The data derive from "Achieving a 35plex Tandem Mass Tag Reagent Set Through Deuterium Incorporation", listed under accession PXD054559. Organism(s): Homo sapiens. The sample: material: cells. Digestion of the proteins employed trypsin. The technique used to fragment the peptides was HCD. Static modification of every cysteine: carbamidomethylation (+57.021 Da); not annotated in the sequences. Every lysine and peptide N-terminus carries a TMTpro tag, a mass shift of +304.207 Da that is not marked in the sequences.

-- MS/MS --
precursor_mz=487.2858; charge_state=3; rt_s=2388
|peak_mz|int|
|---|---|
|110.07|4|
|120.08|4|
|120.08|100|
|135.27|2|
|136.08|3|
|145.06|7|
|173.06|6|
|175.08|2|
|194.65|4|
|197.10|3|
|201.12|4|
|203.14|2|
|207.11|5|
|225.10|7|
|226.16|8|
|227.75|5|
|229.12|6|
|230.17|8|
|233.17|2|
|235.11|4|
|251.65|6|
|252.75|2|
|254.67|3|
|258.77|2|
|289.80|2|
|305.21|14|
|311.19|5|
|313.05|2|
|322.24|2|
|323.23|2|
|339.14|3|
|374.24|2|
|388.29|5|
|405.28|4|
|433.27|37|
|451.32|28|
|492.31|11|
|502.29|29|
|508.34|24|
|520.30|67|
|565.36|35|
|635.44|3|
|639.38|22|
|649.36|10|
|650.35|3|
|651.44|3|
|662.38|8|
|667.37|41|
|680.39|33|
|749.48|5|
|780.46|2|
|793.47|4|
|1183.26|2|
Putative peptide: QSFLDGGK
Est. probability: 99%
Mods: only the fixed ones; Monoisotopic mass: 1458.8328 Da; Error: +1.9 ppm; Share of listed intensity explained: 85%; Backbone bonds with an ion: 7 of 7; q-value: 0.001; Protein match: Torsin-1A-interacting protein 2 (TOR1AIP2, Q8NFQ8); Protein positions: 92-99; Protein's organism: Homo sapiens; Neutral mass: 1458.836 Da
What each peak is: 451.32 -> y1; 226.16 -> y1 2+; 508.34 -> y2; 254.67 -> y2 2+; 565.36 -> y3; 680.39 -> y4; 793.47 -> y5; 433.27 -> b1; 520.30 -> b2; 667.37 -> b3; 780.46 -> b4; 662.38 -> y4-H2O; 502.29 -> b2-H2O; 649.36 -> b3-H2O; 650.35 -> b3-NH3; 405.28 -> a1; 492.31 -> a2; 639.38 -> a3; 145.06 -> internal DG-CO; 173.06 -> internal DG; 201.12 -> internal LD-CO; 207.11 -> internal SF-CO; 229.12 -> internal LD; 235.11 -> internal SF; 120.08 -> immonium F; 305.21 -> whole tag